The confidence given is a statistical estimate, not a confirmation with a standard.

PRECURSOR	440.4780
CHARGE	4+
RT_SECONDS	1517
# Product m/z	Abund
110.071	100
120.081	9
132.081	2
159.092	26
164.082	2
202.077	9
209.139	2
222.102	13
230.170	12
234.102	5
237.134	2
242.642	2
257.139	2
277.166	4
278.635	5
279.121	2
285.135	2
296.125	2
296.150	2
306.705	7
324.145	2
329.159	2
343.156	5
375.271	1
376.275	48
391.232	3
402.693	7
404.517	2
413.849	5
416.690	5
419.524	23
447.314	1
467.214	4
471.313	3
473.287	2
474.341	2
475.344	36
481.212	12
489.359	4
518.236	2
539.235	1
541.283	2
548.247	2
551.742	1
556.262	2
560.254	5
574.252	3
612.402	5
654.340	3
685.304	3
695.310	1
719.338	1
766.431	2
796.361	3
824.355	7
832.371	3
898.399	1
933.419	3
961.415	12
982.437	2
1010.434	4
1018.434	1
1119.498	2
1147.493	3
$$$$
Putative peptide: HFRDEFEWHVK[+229.1629], 0.99
Modifications: a TMT 6/10/11-plex tag on K11
Molecular formula: C80[13C]4H116N21[15N]O20
Mass error: -0.7 ppm
Neutral mass: 1757.883 Da
Order not fixed by the main ion series: R3-D4
Labelled peaks:
mz,ion
110.071,immonium H
120.081,immonium F
159.092,immonium W
209.139,HV-CO internal
230.170,whole tag
237.134,HV internal
257.139,a2
278.635,b4 2+
285.135,b2
296.150,WH-CO internal
306.705,y3 2+
324.145,WH internal
343.156,b5 2+
376.275,y1
391.232,y4-NH3 2+
416.690,b6 2+
475.344,y2
481.212,b7 2+
539.235,b4-NH3
541.283,y10 3+
548.247,FRDE internal
556.262,b4
574.252,b8 2+
612.402,y3
685.304,b5
832.371,b6
933.419,a7
961.415,b7
1119.498,a8
1147.493,b8

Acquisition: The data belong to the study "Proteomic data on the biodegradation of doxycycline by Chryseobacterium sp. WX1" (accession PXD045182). The biological source of the sample is Chryseobacterium sp. P567. The sample: strain: WX1; material: cells; time: 24 h; medium: doxycycline degradation medium. The digesting enzyme was trypsin. Note that the data were acquired on Orbitrap Exploris 480 with HCD fragmentation.